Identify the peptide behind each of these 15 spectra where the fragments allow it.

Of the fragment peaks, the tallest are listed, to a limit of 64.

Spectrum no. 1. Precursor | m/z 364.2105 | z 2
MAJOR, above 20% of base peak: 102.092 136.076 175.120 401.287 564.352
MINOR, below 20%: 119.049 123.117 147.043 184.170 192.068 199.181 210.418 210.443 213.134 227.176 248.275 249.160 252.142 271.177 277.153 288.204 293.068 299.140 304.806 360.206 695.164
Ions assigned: none made
Candidate: unassigned

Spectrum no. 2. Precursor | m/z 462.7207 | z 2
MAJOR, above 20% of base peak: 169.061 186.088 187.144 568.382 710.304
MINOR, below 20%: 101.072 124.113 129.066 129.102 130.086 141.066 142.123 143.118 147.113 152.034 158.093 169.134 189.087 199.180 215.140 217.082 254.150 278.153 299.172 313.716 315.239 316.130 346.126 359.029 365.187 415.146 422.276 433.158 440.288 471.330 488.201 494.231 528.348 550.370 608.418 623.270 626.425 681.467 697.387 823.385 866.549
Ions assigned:
- y1, 147.113
- y2, 278.153
- y3, 365.187
- y4, 494.231
- y5, 623.270
- y6, 710.304
- y7, 823.385
- b2, 215.140
- y1-H2O, 129.102
- y1-NH3, 130.086
- a2, 187.144
- internal SEE, 346.126
- internal SEES, 433.158
Candidate: TLSEESMK (99%)

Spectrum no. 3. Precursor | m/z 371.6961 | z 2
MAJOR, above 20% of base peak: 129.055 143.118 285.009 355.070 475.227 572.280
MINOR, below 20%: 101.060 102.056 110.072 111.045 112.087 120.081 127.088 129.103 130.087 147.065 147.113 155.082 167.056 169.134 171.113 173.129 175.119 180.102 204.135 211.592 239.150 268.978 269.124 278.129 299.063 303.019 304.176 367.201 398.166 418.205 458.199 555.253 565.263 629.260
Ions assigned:
- y1, 175.119
- y3, 418.205
- y4, 475.227
- y5, 572.280
- b2, 171.113
- y4-NH3, 458.199
- y5-NH3, 555.253
- y5-NH3 2+, 278.129
- a2, 143.118
- internal PG-CO, 127.088
- internal PG, 155.082
- internal PGN, 269.124
- internal PGNE, 398.166
- Imm-E, 102.056
- Imm-R-NH3, 112.087
Candidate: GIPGNER (70%)

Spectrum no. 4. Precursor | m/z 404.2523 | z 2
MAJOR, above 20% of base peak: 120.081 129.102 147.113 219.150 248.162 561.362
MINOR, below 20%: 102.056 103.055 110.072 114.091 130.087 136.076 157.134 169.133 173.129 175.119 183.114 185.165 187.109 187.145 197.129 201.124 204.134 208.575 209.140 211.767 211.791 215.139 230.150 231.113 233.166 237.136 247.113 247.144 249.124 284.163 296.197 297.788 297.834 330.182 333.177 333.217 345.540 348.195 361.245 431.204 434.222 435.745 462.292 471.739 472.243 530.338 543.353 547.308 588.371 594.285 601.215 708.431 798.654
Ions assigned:
- y1, 147.113
- y2, 248.162
- y3, 361.245
- y4, 462.292
- y5, 561.362
- y6, 708.431
- b2, 247.144
- y1-H2O, 129.102
- y1-NH3, 130.087
- y2-H2O, 230.150
- y5-H2O, 543.353
- a2, 219.150
- internal VT-CO, 173.129
- internal VT-H2O, 183.114
- internal TI-CO, 187.145
- internal TI-H2O, 197.129
- internal VT, 201.124
- internal TI, 215.139
- internal FVT-H2O, 330.182
- internal FVT, 348.195
- Imm-F, 120.081
Candidate: VFVTITK (98%)

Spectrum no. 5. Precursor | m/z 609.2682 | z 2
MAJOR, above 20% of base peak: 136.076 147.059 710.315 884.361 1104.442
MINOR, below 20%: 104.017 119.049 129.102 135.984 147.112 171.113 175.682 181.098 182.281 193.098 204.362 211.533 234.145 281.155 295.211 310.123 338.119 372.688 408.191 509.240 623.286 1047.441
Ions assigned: none made
Candidate: unidentified

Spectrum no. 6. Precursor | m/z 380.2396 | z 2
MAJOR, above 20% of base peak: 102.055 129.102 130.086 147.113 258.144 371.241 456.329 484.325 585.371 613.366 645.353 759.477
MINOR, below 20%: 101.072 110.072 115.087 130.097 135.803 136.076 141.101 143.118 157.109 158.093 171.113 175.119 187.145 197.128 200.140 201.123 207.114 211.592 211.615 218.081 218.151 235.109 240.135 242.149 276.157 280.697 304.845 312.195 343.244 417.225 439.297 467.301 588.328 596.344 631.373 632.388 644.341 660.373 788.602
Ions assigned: none made
Candidate: unassigned

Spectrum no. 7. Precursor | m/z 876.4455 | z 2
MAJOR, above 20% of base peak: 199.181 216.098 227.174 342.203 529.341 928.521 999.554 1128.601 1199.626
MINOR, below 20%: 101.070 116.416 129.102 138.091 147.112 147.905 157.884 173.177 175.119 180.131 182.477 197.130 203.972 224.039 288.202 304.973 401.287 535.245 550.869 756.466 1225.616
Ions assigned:
- y1, 175.119
- y2, 288.202
- b2, 227.174
- b3, 342.203
- a2, 199.181
Candidate: LIDFMLSNMVNADIR (50%)

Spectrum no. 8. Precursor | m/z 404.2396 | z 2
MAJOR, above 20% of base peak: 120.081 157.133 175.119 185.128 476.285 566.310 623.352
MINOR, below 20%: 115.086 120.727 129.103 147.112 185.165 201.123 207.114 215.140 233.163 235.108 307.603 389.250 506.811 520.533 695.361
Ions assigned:
- y1, 175.119
- y3, 389.250
- y4, 476.285
- y5, 623.352
- b2, 185.128
- a2, 157.133
- internal SL, 201.123
- internal FS-CO, 207.114
- internal LT, 215.140
- internal FS, 235.108
- Imm-F, 120.081
Candidate: ALFSLTR (75%)

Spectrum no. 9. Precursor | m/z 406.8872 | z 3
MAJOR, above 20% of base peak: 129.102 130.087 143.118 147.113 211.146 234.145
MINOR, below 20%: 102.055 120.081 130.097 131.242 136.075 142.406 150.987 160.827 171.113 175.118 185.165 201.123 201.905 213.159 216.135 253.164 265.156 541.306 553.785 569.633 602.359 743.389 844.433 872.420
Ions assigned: none made
Candidate: no confident match

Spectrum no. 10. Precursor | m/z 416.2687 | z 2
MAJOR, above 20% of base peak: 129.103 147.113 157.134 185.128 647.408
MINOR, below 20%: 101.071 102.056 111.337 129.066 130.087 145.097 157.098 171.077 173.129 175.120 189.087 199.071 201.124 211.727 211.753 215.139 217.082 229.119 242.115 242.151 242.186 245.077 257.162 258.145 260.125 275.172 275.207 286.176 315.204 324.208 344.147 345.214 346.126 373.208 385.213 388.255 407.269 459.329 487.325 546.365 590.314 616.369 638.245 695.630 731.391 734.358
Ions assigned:
- y1, 147.113
- y2, 275.207
- y4, 459.329
- y5, 546.365
- y6, 647.408
- y6 2+, 324.208
- b2, 185.128
- b3, 286.176
- b4, 373.208
- y1-H2O, 129.103
- y1-NH3, 130.087
- y6-H2O 2+, 315.204
- a2, 157.134
- a4, 345.214
- internal TS-H2O, 171.077
- internal TS, 189.087
- internal LT, 215.139
- internal TSA-H2O, 242.115
- internal LK, 242.186
- internal TSA, 260.125
Candidate: ALTSALKK (70%)

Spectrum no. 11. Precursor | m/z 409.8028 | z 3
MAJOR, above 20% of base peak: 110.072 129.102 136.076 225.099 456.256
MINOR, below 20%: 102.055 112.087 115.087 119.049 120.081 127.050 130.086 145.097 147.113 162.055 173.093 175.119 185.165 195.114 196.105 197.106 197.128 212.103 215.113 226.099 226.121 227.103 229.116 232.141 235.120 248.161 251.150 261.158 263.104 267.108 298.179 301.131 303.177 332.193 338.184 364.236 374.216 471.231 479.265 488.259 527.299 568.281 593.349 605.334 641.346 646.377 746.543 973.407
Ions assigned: none made
Candidate: no reliable match

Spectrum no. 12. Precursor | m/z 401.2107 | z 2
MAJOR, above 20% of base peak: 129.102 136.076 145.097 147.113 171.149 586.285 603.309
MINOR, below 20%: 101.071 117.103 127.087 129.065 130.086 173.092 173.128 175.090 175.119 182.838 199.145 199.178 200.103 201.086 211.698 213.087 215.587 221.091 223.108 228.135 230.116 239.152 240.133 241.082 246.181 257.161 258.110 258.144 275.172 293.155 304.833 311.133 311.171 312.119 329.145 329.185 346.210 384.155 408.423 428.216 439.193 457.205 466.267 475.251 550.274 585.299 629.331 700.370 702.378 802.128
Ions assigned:
- y1, 147.113
- y2, 246.181
- y4, 466.267
- y5, 629.331
- y6, 700.370
- b2, 173.092
- y1-H2O, 129.102
- y1-NH3, 130.086
- a2, 145.097
- internal YGY, 384.155
- Imm-Y, 136.076
Candidate: TAYGYVK (80%)

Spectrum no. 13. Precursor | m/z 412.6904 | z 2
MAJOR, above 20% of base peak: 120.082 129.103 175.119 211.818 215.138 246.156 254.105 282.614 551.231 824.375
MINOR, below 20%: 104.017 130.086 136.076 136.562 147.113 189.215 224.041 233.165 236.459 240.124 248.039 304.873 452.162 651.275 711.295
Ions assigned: none made
Candidate: not identified

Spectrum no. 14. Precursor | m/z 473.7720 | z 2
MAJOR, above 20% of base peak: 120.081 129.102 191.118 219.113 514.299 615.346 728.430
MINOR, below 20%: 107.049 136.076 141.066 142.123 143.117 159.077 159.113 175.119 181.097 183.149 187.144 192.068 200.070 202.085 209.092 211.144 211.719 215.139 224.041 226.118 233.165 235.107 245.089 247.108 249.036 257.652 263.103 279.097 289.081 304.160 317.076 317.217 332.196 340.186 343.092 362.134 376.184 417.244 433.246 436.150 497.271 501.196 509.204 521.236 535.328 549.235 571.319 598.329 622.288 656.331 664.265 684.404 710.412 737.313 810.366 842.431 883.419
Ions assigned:
- y1, 175.119
- y2, 304.160
- y3, 417.244
- y4, 514.299
- y4 2+, 257.652
- y5, 615.346
- y6, 728.430
- b2, 219.113
- b3, 332.196
- b4, 433.246
- y4-NH3, 497.271
- y6-H2O, 710.412
- a2, 191.118
- internal PI-CO, 183.149
- internal IT-CO, 187.144
- internal PI, 211.144
- internal IT, 215.139
- internal PIE, 340.186
- Imm-F, 120.081
Candidate: AFITPIER (95%)

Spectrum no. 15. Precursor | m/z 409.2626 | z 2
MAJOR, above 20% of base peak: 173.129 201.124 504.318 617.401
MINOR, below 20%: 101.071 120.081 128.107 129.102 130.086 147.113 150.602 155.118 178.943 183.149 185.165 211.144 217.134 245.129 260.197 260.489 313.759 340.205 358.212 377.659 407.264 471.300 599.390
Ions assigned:
- y1, 147.113
- y2, 260.197
- y3, 407.264
- y4, 504.318
- y5, 617.401
- b2, 201.124
- y1-H2O, 129.102
- y1-NH3, 130.086
- a2, 173.129
- internal LP-CO, 183.149
- internal LP, 211.144
- internal PF-CO, 217.134
- internal PF, 245.129
- internal LPF, 358.212
- internal LPFL, 471.300
- Imm-F, 120.081
Candidate: TVLPFLK (90%)

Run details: The sample analysed here came from Bacillus subtilis subsp. subtilis str. 168. The digesting enzyme was trypsin. The mass spectrometer used for acquisition was Q Exactive.